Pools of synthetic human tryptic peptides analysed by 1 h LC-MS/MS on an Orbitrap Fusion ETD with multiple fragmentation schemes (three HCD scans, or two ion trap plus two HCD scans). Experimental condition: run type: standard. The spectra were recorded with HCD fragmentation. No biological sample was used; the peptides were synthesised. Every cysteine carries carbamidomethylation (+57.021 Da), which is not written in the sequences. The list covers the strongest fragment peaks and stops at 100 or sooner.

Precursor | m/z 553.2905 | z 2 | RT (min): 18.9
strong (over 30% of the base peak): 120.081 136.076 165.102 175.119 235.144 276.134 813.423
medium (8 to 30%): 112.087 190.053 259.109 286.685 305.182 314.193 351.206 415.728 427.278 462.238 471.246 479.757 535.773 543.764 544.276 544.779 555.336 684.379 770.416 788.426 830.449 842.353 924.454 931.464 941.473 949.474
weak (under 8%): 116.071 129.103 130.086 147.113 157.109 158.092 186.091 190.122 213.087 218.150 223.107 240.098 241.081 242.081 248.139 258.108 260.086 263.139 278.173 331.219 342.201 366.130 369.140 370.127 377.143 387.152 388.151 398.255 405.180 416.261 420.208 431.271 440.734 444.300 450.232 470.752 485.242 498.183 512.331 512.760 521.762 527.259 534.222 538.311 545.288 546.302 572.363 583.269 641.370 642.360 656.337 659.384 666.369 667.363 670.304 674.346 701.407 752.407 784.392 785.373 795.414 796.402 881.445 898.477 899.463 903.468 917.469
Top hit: FQEEQLRR (prob. 99%)
Chemical formula: C47H76N16O15
Theoretical neutral mass: 1104.5676 Da
Error: -1.0 ppm
Bonds covered: 7 of 7
Observed mass: 1104.566 Da
Peak identities:
- 112.087: Imm-R-NH3
- 120.081: Imm-F
- 157.109: y1-H2O+
- 158.092: y1-NH3+
- 175.119: y1+
- 240.098: internal-QE-H2O
- 248.139: a2+
- 258.108: internal-QE
- 259.109: b2-NH3+
- 276.134: b2+
- 278.173: y4-NH3++
- 286.685: y4++
- 314.193: y2-NH3+
- 331.219: y2+
- 342.201: y5-H2O++
- 351.206: y5++
- 369.140: internal-QEE-H2O
- 387.152: internal-QEE
- 388.151: b3-NH3+
- 405.180: b3+
- 415.728: y6++
- 427.278: y3-NH3+
- 444.300: y3+
- 470.752: y7-H2O++
- 471.246: y7-NH3++
- 479.757: y7++
- 534.222: b4+
- 544.779: prec-NH3++
- 555.336: y4-NH3+
- 572.363: y4+
- 684.379: y5-NH3+
- 701.407: y5+
- 813.423: y6-NH3+
- 830.449: y6+
- 903.468: a7+
- 931.464: b7+
- 941.473: y7-NH3+